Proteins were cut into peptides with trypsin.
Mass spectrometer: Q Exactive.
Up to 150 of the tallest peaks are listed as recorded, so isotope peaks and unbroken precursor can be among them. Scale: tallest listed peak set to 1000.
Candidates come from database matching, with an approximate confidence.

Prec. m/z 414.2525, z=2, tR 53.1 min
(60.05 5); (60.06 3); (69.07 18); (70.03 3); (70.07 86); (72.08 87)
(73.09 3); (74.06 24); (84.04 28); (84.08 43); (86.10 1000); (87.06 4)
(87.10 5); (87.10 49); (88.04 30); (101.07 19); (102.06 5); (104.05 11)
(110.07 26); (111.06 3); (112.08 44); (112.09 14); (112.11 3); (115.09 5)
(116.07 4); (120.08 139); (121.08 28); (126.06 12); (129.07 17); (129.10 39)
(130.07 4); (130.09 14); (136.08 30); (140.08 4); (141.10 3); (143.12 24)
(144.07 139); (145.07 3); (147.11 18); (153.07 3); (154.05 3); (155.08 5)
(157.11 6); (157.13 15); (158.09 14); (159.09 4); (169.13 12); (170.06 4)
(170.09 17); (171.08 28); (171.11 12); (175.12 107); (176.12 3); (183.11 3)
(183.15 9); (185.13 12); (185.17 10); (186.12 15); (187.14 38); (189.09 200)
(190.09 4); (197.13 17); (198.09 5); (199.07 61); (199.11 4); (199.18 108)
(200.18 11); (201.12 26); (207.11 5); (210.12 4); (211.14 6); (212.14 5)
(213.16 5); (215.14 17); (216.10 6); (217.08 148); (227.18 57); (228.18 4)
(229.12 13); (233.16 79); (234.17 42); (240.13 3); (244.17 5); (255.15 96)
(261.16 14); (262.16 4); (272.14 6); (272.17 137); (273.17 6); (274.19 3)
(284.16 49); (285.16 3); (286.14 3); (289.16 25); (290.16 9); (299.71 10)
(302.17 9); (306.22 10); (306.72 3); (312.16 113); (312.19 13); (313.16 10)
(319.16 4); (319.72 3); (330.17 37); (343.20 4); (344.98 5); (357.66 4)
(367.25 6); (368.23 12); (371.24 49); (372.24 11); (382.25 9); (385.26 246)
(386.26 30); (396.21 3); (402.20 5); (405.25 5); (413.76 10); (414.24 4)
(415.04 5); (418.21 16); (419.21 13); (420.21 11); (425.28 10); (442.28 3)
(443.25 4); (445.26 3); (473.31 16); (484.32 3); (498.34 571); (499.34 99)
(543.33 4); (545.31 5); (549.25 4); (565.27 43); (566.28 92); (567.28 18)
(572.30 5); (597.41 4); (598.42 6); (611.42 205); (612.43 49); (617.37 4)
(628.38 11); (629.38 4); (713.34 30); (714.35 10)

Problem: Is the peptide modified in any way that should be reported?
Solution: Negative.

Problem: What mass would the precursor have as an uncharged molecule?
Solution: M = (m/z − 1.00728) × 2 = 826.490 Da.

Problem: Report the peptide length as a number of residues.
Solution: Number of residues: 7.

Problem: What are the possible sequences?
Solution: DTIIIPR, 0.99

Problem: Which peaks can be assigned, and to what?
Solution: 70.07 (Imm-P), 74.06 (Imm-T), 86.10 (Imm-L/I), 87.10 (Imm-L/I isotope), 88.04 (a1), 112.09 (Imm-R-NH3), 157.11 (y1-H2O), 158.09 (y1-NH3), 175.12 (y1), 176.12 (y1 isotope), 183.15 (int(IP-CO)), 187.14 (int(TI-CO)), 189.09 (a2), 190.09 (a2 isotope), 197.13 (int(TI-H2O)), 199.07 (b2-H2O), 199.18 (int(II-CO)), 200.18 (int(II-CO) isotope), 211.14 (int(IP)), 215.14 (int(TI)), 217.08 (b2), 227.18 (int(II)), 228.18 (int(II) isotope), 255.15 (y2-NH3), 272.17 (y2), 273.17 (y2 isotope), 302.17 (a3), 306.22 (y5^2+), 306.72 (y5^2+ isotope), 312.16 (b3-H2O), 313.16 (b3-H2O isotope), 330.17 (b3), 367.25 (y3-H2O), 368.23 (y3-NH3), 385.26 (y3), 386.26 (y3 isotope), 405.25 (precursor-H2O^2+), 443.25 (b4), 498.34 (y4), 499.34 (y4 isotope), 611.42 (y5), 612.43 (y5 isotope)

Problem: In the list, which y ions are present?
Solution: y1, y2, y3, y4 and y5.

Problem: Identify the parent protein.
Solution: Efflux RND transporter periplasmic adaptor subunit (EHO51_14245, A0A3G8M8H0, Methylocystis rosea), residues 272 to 278; it is shared, with other genes numbering 1.